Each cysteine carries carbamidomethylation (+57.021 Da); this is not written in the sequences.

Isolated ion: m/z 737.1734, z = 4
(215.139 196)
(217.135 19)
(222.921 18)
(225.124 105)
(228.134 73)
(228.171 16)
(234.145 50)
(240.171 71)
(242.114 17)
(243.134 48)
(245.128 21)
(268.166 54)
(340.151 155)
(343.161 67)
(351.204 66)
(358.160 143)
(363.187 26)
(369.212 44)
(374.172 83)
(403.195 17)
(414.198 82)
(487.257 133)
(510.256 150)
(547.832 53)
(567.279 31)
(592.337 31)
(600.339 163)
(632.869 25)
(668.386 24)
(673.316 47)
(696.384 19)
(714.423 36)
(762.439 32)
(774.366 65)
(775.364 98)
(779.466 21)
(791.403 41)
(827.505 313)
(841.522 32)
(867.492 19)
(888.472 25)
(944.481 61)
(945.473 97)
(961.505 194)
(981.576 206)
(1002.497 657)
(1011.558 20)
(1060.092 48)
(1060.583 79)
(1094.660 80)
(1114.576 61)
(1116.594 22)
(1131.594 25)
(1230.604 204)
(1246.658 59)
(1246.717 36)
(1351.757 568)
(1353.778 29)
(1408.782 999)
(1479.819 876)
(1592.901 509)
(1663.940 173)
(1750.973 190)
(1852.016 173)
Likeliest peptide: KVPFEIIPGITSAIAGPAYAGIPLTHRR
Match confidence: secure, 99%
PTMs: none
Mass error: -0.2 ppm
Matched intensity: 67%
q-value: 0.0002
From protein: uroporphyrinogen-III C-methyltransferase (NVIE_027750, A0A060HUE4)
Residues: 109-136
Taxon: Nitrososphaera viennensis
Observed mass: 2944.664 Da
Stretches of unproven order: K1-V2, P3-I6, P17-A18, Y19-I22, P23-R28
Annotation: 215.14: internal-IT | 217.14: internal-PF-CO | 225.12: internal-EI-H2O | 228.13: b4-NH3(2+) | 228.17: b2 | 243.13: internal-EI | 245.13: internal-PF | 268.17: internal-IPG | 369.21: internal-PGIT | 374.17: internal-PFE | 403.20: internal-PAYA | 487.26: internal-PFEI | 547.83: b10(2+) | 592.34: y10(2+) | 600.34: internal-PFEII | 632.87: b12-H2O(2+) | 668.39: b13-H2O(2+) | 696.38: y13-NH3(2+) | 714.42: b6 | 762.44: y6-NH3 | 779.47: y6 | 827.51: b7 | 981.58: b9 | 1011.56: y20(2+) | 1060.09: y21(2+) | 1094.66: b10 | 1351.76: y12 | 1353.78: b13 | 1408.78: y13 | 1479.82: y14 | 1592.90: y15 | 1663.94: y16 | 1750.97: y17 | 1852.02: y18

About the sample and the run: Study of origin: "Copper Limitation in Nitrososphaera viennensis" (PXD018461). Sample source (organism): Nitrososphaera viennensis EN76. Sample details: strain: EN76; material: cells; treatment: copper limitation (TETA chelator); time: 13 days; extract: TRIzol protein extract. Peptides were generated by digestion with trypsin. Tandem mass spectra were obtained on Q Exactive Plus. Fragments with a clear isotope pattern were recalculated as singly charged ions.